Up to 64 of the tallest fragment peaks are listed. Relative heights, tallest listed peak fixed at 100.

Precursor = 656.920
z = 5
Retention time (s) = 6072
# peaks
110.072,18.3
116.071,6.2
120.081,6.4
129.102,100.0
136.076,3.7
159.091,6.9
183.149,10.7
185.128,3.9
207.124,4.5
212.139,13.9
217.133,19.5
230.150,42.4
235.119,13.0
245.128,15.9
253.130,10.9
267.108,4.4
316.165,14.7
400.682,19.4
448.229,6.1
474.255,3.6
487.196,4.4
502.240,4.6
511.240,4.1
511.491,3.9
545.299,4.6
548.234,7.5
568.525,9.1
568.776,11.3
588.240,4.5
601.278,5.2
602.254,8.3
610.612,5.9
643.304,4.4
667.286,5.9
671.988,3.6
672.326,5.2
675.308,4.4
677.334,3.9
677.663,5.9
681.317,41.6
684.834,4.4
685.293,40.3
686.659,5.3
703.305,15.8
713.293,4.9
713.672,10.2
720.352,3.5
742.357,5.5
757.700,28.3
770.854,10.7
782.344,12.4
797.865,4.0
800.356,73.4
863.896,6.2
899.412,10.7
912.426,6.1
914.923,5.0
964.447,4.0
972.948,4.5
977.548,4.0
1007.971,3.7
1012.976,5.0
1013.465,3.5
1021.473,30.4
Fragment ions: 110.072 imm H, 116.071 y1, 120.081 imm F, 136.076 imm Y, 159.091 imm W, 212.139 b2-H2O, 217.133 internal PF-CO, 230.150 b2, 235.119 y2-H2O, 245.128 internal PF, 253.130 y2, 267.108 internal EH, 316.165 internal PFA, 400.682 y7²⁺, 448.229 internal NPHV, 487.196 internal GYEH, 548.234 internal PTGYE, 602.254 y5, 672.326 y12-NH3²⁺, 685.293 y6-H2O, 686.659 b18³⁺, 703.305 y6, 720.352 y13-H2O²⁺, 757.700 b20³⁺, 782.344 y7-H2O, 800.356 y7, 912.426 b16²⁺
Best match: TKPFAWGDGNHTLFHNPHVNPLPTGYEHP
Confidence: probable
Mods: none
Calculated monoisotopic mass: 3279.5639 Da
Matched intensity: 53%
Bonds covered: 9 of 28
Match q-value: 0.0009
Protein match: Cytochrome c oxidase subunit 6A2, mitochondrial (Cox6a2, P43023)
Species: Mus musculus
Observed mass: 3279.564 Da
Order not shown by the fragments: T1-K2, P3-N16, P17-H18, V19-N20, P21-L22, G25-E27

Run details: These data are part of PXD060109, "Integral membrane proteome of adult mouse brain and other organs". Sample source (organism): Mus musculus. Membrane preparations extracted with 100 mM Na2CO3 pH 11, pellets solubilized in ComplexioLyte91, short SDS-PAGE, in-gel tryptic digestion; nanoLC C18 reversed-phase, LTQ Orbitrap XL (also Q Exactive HF-X), label-free quantification. Sample conditions: genotype: wild type; material: heart; extract: integral membrane fraction (carbonate-extracted); time: adult. The proteins had been digested by trypsin.